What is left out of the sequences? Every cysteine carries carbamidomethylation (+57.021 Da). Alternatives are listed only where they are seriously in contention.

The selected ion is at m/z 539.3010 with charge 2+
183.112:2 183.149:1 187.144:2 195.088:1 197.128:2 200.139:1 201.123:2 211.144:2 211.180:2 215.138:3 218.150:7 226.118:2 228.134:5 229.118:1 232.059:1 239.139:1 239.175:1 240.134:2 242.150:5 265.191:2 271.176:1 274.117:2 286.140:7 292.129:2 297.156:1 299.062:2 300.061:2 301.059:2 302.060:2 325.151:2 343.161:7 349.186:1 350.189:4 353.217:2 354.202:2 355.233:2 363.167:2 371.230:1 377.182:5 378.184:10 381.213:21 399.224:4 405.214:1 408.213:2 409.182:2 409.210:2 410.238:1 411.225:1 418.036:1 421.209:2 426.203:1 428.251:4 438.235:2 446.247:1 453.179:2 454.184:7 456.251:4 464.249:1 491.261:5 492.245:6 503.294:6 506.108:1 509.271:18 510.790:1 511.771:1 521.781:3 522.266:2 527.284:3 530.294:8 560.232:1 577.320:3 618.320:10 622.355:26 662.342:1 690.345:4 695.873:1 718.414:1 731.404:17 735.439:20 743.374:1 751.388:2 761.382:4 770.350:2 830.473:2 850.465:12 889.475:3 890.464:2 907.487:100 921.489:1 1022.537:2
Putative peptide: GLGDLLQYAK (0.99)
Calculated monoisotopic mass: 1076.5866 Da
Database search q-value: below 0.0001
Protein's organism: Chaetomium thermophilum
Observed mass: 1076.587 Da
Order not fixed by the main ion series: A9-K10
Annotation:
mz,ion
218.150,y(2)
381.213,y(3)
509.271,y(4)
622.355,y(5)
735.439,y(6)
850.465,y(7)
907.487,y(8)
510.790,y(9)²⁺
228.134,b(3)
343.161,b(4)
201.123,y(2)-NH3
491.261,y(4)-H2O
492.245,y(4)-NH3
718.414,y(6)-NH3
889.475,y(8)-H2O
890.464,y(8)-NH3
325.151,b(4)-H2O
438.235,b(5)-H2O
200.139,a(3)
530.294,parent-H2O²⁺
229.118,int DL
242.150,int LQ
286.140,int LGD
292.129,int QY
355.233,int LLQ
363.167,int QYA
399.224,int LGDL
405.214,int LQY

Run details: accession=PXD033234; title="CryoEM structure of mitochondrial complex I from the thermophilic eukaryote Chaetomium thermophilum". Species sampled: Thermochaetoides thermophila. The enzyme used for digestion was trypsin. Spectra from Orbitrap Fusion Lumos, fragmentation method HCD.